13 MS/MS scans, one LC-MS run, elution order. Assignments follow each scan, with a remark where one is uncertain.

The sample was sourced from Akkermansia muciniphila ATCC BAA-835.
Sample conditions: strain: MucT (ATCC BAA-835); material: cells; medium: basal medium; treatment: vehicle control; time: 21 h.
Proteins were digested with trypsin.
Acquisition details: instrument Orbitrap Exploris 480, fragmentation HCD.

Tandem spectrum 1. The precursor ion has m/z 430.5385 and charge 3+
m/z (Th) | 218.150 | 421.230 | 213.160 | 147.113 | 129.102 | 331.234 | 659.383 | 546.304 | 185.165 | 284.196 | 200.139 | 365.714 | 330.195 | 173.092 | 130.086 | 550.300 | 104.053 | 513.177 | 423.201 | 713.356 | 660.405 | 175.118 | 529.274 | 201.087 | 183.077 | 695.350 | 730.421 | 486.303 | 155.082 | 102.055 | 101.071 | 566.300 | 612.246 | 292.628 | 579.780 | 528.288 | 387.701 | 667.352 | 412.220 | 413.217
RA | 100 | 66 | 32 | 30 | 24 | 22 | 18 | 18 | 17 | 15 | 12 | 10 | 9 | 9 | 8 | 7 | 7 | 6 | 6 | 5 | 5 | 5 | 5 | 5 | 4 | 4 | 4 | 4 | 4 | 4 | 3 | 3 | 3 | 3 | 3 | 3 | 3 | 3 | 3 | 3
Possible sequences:
1. MDHEVQGAM(ox)KK, 0.90
Calculated monoisotopic mass: 1288.5904 Da
Precursor mass error: +2.5 ppm
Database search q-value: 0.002
Fragment matches: y1 at 147.113, y5 at 550.300, y10^2 at 579.780, b4 at 513.177, b5 at 612.246, y1-H2O at 129.102, y1-NH3 at 130.086, y5-CH4SO at 486.303, imm Q at 101.071, imm E at 102.055, imm M at 104.053

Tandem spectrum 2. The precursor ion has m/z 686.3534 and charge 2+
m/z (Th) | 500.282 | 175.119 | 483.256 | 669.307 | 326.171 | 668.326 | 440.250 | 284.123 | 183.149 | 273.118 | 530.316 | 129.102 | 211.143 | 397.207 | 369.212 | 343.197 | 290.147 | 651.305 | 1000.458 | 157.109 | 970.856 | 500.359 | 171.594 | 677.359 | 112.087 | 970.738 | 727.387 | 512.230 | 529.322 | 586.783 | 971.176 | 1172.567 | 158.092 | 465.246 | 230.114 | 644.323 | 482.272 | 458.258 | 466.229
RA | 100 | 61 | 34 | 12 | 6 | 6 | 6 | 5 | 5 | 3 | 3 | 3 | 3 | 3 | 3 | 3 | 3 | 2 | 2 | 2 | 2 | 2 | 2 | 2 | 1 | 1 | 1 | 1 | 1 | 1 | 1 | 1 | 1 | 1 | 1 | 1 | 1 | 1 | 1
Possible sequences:
1. KAATGTDGLHSASR, 0.60
Fragment matches: y1 at 175.119, y7 at 727.387, y12 at 1172.567, y12^2 at 586.783, y1-H2O at 157.109, y1-NH3 at 158.092, parent-H2O^2 at 677.359, internal ATG at 230.114, imm R-NH3 at 112.087

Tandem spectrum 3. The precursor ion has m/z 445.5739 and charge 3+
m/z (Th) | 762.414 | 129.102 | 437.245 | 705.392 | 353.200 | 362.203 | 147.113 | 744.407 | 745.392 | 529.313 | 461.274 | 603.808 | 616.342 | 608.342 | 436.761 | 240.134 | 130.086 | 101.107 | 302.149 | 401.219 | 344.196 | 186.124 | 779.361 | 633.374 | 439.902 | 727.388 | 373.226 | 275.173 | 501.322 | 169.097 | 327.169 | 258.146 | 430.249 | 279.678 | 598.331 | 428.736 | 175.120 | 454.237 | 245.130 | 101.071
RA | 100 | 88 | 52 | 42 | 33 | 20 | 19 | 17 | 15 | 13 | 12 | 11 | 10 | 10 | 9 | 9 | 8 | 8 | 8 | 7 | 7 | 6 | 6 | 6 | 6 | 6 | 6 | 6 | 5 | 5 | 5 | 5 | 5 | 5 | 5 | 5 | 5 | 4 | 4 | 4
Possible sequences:
1. KAVEKAQEEFR, 0.90
Calculated monoisotopic mass: 1333.6990 Da
Precursor mass error: +0.6 ppm
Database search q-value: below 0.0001
Fragment matches: y1 at 175.120, y6 at 779.361, y7^2 at 454.237, y10^2 at 603.808, a1 at 101.107, parent-NH3^3 at 439.902, imm Q at 101.071
Another precursor seems to contribute: KGPFVSQK/2 at m/z 445.76, with y1 at 147.113, b2 at 186.124, y2 at 275.173, y3 at 362.203, y4 at 461.274, b5 at 529.313, y5 at 608.342, b6 at 616.342, y6 at 705.392, b7 at 744.407, y7 at 762.414

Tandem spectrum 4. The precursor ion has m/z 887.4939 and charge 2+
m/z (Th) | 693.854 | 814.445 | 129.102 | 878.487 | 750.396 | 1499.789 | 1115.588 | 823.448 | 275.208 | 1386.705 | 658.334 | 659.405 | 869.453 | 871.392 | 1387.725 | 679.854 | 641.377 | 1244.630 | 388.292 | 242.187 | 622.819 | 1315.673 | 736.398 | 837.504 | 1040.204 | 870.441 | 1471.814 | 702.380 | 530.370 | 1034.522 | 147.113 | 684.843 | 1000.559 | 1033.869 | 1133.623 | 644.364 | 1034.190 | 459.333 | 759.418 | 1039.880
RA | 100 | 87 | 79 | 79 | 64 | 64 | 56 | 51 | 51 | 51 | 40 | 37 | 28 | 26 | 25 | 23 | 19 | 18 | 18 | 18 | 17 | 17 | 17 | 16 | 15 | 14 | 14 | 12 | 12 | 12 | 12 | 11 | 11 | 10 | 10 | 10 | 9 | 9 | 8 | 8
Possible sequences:
1. KLERNPVYDEAALKK, 0.99
Calculated monoisotopic mass: 1772.9785 Da
Precursor mass error: -2.9 ppm
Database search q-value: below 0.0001
Fragment matches: y1 at 147.113, y2 at 275.208, y3 at 388.292, y4 at 459.333, y5 at 530.370, y6 at 659.405, y10 at 1133.623, y12^2 at 702.380, y14^2 at 823.448, b2 at 242.187, b5 at 641.377, b7 at 837.504, b8 at 1000.559, b9 at 1115.588, b10 at 1244.630, b10^2 at 622.819, b11 at 1315.673, b11^2 at 658.334, b12 at 1386.705, b12^2 at 693.854, b13 at 1499.789, b13^2 at 750.396, b14^2 at 814.445, y1-H2O at 129.102, b12-H2O^2 at 684.843, parent-H2O^2 at 878.487

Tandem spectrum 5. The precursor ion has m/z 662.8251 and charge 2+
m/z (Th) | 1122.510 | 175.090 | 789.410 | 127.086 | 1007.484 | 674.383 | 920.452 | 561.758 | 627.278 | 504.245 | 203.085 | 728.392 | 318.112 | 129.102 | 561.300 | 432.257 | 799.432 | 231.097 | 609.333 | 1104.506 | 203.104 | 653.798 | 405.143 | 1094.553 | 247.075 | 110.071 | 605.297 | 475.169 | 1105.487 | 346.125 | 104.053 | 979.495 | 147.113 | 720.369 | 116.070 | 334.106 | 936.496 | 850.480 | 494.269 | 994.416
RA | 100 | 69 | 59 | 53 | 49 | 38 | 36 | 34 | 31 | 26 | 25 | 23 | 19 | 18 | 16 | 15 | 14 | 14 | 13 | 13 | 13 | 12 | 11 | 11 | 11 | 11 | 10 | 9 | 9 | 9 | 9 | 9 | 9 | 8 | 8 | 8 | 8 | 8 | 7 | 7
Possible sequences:
1. TGETHAPDDLIR, 0.90
Calculated monoisotopic mass: 1323.6419 Da
Precursor mass error: -4.7 ppm
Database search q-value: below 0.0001
Fragment matches: y6 at 728.392, y7 at 799.432, y8 at 936.496, imm H at 110.071
Another precursor seems to contribute: AMDSMDLEREK/2 at m/z 662.80, with y1 at 147.113, b2 at 203.085, b3 at 318.112, b4 at 405.143, y3 at 432.257, y4 at 561.300, y5 at 674.383, y6 at 789.410, y7 at 920.452, y8 at 1007.484, y9 at 1122.510

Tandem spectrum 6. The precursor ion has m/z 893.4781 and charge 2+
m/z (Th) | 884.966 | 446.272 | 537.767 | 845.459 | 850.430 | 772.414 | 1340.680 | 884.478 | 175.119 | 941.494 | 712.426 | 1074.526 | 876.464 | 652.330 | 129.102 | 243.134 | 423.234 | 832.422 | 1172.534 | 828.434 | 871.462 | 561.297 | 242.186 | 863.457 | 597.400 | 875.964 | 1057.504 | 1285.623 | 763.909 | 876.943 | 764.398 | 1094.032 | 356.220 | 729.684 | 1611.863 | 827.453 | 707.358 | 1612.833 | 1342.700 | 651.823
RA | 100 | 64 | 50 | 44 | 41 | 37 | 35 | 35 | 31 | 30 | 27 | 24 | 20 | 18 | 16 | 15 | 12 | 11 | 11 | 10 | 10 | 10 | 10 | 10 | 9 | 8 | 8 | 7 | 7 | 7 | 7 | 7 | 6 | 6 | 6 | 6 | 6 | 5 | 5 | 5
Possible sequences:
1. LEIKLDNDQRDAVTR, 0.99
Calculated monoisotopic mass: 1784.9381 Da
Precursor mass error: +2.0 ppm
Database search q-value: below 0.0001
Fragment matches: y1 at 175.119, y4 at 446.272, y5 at 561.297, y7 at 845.459, y7^2 at 423.234, y9 at 1074.526, y9^2 at 537.767, y11^2 at 651.823, y13^2 at 772.414, b2 at 243.134, b3 at 356.220, b5 at 597.400, b6 at 712.426, b8 at 941.494, b11 at 1340.680, y7-H2O at 827.453, y7-NH3 at 828.434, y9-NH3 at 1057.504, y10-NH3 at 1172.534, y11-NH3 at 1285.623, y12-NH3^2 at 707.358, parent-H2O^2 at 884.478, parent-NH3^2 at 884.966, internal IK at 242.186

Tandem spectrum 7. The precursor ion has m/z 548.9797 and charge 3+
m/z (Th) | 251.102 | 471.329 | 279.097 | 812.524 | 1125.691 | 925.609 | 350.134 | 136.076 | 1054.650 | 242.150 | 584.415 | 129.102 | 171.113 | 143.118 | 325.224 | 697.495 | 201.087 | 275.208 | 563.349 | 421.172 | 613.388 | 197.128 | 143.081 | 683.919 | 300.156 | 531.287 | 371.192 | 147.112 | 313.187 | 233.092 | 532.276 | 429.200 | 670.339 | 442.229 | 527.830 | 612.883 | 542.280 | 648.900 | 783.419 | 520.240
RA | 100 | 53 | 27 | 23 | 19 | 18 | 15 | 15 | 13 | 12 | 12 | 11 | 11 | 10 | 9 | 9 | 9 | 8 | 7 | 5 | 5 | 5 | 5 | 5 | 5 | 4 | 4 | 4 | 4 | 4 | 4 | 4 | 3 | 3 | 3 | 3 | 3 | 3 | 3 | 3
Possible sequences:
1. DYAAVAELDIIPVKK, 0.99
Calculated monoisotopic mass: 1643.9134 Da
Precursor mass error: +2.3 ppm
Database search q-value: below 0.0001
Fragment matches: y1 at 147.112, y2 at 275.208, y4 at 471.329, y5 at 584.415, y6 at 697.495, y7 at 812.524, y8 at 925.609, y9 at 1054.650, y9^2 at 527.830, y10 at 1125.691, y10^2 at 563.349, y11^2 at 612.883, y13^2 at 683.919, b2 at 279.097, b3 at 350.134, b4 at 421.172, b5 at 520.240, y1-H2O at 129.102, a2 at 251.102, internal AA at 143.081, internal AV-CO at 143.118, internal AV at 171.113, internal PV at 197.128, internal AE at 201.087, internal AAV at 242.150, internal VAE at 300.156, internal AAVA at 313.187, internal PVK at 325.224, internal AVAE at 371.192, internal AELD at 429.200, imm Y at 136.076

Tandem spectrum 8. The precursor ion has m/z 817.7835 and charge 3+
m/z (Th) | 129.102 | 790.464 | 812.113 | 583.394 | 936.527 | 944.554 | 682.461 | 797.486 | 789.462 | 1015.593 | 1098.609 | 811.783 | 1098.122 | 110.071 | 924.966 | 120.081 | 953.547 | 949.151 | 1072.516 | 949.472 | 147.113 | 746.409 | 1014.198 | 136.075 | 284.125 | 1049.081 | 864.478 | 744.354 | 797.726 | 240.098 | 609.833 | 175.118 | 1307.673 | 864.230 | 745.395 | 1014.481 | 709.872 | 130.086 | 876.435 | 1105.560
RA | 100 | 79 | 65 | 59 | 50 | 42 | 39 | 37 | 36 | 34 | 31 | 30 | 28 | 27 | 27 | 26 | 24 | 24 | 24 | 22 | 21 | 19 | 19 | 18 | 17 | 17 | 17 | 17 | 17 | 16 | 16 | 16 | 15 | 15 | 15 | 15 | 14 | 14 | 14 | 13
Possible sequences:
1. QQVTLRVQPADAEAFDVPVIVR, 0.90
Calculated monoisotopic mass: 2450.3282 Da
Precursor mass error: +0.2 ppm
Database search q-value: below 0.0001
Fragment matches: y1 at 175.118, y5 at 583.394, y6 at 682.461, y7 at 797.486, y8 at 944.554, y9 at 1015.593, y20^2 at 1098.122, b8 at 953.547, b2-NH3 at 240.098, b8-NH3 at 936.527, b11-H2O^2 at 609.833, b13-H2O^2 at 709.872, b14-H2O^2 at 745.395, b16-H2O^2 at 876.435, parent-H2O^3 at 811.783, parent-NH3^3 at 812.113, internal PAD at 284.125, imm F at 120.081

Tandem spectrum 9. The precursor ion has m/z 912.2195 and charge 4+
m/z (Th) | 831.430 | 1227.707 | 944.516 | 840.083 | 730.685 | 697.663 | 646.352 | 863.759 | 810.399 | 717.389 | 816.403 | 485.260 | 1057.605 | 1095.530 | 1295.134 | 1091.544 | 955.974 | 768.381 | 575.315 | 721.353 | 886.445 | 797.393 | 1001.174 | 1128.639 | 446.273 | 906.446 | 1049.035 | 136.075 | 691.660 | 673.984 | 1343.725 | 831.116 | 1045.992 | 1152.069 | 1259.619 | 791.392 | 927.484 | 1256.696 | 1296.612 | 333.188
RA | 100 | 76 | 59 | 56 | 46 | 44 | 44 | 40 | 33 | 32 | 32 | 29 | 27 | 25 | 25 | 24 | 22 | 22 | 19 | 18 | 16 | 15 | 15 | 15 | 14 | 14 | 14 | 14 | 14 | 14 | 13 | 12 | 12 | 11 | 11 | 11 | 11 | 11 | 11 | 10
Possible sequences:
1. LREEMNIPVFHDDQHGTAVISGAALLNAAELTGR, 0.90
Calculated monoisotopic mass: 3644.8369 Da
Precursor mass error: +3.3 ppm
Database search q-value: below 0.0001
Fragment matches: y3 at 333.188, y4 at 446.273, y5 at 575.315, y6 at 646.352, y7 at 717.389, y8 at 831.430, y9 at 944.516, y10 at 1057.605, y11 at 1128.639, y13 at 1256.696, y14 at 1343.725, b7 at 886.445, b17^3 at 673.984, b18^2 at 1045.992, b18^3 at 697.663, b19^2 at 1095.530, b19^3 at 730.685, b20^2 at 1152.069, b20^3 at 768.381, b21^3 at 797.393, b22^3 at 816.403, b23^2 at 1259.619, b23^3 at 840.083, b24^2 at 1295.134, b24^3 at 863.759, y9-NH3 at 927.484

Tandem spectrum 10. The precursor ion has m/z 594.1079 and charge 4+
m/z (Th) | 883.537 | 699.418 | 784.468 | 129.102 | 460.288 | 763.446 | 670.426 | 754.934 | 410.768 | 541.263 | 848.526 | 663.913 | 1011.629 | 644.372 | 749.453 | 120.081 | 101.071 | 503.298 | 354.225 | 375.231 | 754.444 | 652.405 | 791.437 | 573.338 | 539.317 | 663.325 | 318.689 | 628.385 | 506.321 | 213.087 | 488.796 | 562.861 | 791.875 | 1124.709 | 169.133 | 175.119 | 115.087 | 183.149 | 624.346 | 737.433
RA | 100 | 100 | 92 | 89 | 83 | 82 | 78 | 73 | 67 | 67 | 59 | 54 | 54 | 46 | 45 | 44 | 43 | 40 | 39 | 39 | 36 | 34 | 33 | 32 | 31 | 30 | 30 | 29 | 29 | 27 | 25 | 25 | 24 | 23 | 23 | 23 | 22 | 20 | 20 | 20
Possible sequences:
1. LPVKVDPVQAAMLKVNPLTALR, 0.99
Calculated monoisotopic mass: 2372.3978 Da
Precursor mass error: +2.0 ppm
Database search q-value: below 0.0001
Fragment matches: y1 at 175.119, y4 at 460.288, y6 at 670.426, y7 at 784.468, y8 at 883.537, y9 at 1011.629, y9^2 at 506.321, y10 at 1124.709, y10^2 at 562.861, y11^2 at 628.385, y13^2 at 699.418, y14^2 at 763.446, b6 at 652.405, b7 at 749.453, b7^2 at 375.231, b8 at 848.526, b9^2 at 488.796, y14-H2O^2 at 754.444, y14-NH3^2 at 754.934, b14-NH3^2 at 737.433, a2 at 183.149, internal DP at 213.087, internal PVKVD at 539.317, imm Q at 101.071

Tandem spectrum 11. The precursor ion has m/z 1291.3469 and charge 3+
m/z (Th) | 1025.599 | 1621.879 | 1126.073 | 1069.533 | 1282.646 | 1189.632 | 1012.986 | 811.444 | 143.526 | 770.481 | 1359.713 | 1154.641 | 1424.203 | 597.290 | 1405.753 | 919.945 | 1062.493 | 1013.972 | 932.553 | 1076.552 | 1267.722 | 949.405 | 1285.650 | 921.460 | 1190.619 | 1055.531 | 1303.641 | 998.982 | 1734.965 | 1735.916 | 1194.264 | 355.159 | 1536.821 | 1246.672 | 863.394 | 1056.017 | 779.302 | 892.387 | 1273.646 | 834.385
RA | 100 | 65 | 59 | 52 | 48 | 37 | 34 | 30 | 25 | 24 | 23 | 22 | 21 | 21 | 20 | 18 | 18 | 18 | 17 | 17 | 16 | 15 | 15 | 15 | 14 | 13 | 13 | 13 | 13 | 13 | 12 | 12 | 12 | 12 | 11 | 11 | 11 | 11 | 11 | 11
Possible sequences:
1. GMLCSASELGLPDKEHGLWILPQELEPGTPISQVVK, 0.90
Calculated monoisotopic mass: 3870.9900 Da
Precursor mass error: +7.5 ppm
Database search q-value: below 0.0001
Fragment matches: y7 at 770.481, y10 at 1025.599, y11 at 1154.641, y12 at 1267.722, y15 at 1621.879, y15^2 at 811.444, y16 at 1734.965, y25^2 at 1405.753, b8 at 779.302, b9 at 892.387, b10 at 949.405, b11 at 1062.493, b17^2 at 863.394, b18^2 at 919.945, b19^2 at 1012.986, b20^2 at 1069.533, b21^2 at 1126.073, b26^2 at 1424.203, parent-NH3^3 at 1285.650, internal PQE at 355.159, internal PQELE at 597.290

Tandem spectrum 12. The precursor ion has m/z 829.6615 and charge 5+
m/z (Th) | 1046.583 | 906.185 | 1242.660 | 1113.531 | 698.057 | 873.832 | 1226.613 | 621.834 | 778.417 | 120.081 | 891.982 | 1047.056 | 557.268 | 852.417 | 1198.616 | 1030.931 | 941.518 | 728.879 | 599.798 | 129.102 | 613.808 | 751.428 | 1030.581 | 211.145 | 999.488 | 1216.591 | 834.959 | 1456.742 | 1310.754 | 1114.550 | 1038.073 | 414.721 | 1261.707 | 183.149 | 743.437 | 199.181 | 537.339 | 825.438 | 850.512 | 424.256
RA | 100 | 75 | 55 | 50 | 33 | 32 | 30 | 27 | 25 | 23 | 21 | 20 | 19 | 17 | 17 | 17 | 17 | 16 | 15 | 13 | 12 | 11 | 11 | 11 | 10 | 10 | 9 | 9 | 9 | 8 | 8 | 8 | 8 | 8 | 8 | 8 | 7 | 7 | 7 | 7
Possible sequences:
1. ADPASEKPAYSVVIPPPNVTGVLHLGHVLNNTIQDILVR, 0.60
Fragment matches: y6 at 743.437, y23^2 at 1261.707, y24^3 at 873.832, y25^3 at 906.185, b12 at 1216.591, b12-H2O^2 at 599.798
Another precursor seems to contribute: FIRFCNAFNIPLVNLVDVPGFLPGKNQER/4 at m/z 830.20, with b7 at 852.417, y8 at 941.518, b8 at 999.488, b9 at 1113.531, b10 at 1226.613, y11 at 1242.660

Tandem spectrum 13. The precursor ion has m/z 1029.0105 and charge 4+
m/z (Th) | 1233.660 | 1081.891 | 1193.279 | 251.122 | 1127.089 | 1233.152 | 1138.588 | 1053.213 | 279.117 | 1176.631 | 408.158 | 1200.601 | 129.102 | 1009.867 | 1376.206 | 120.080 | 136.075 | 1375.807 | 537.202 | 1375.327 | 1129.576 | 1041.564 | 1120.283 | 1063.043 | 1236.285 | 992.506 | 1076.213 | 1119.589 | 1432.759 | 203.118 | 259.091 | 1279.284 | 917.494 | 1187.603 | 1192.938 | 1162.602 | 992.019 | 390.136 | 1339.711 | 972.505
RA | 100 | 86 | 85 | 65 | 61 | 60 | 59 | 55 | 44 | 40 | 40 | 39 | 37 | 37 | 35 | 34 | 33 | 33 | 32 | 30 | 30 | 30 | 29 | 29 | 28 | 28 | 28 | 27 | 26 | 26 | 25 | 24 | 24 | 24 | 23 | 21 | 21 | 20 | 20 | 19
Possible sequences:
1. FMEEYGLSEYDANVLVGDLELARFFEEAARGTASGKK, 0.90
Calculated monoisotopic mass: 4111.9837 Da
Precursor mass error: +7.1 ppm
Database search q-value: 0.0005
Fragment matches: y21^2 at 1127.089, y22^2 at 1176.631, y23^2 at 1233.152, y25^2 at 1339.711, y27^2 at 1432.759, y28^3 at 1009.867, y30^3 at 1081.891, y31^3 at 1119.589, y32^3 at 1138.588, y33^3 at 1192.938, b2 at 279.117, b3 at 408.158, b4 at 537.202, y1-H2O at 129.102, y12-NH3 at 1187.603, a2 at 251.122, internal EE at 259.091, internal MEE at 390.136, imm F at 120.080, imm Y at 136.075, y33^3 13C at 1193.279, y23^2 13C at 1233.660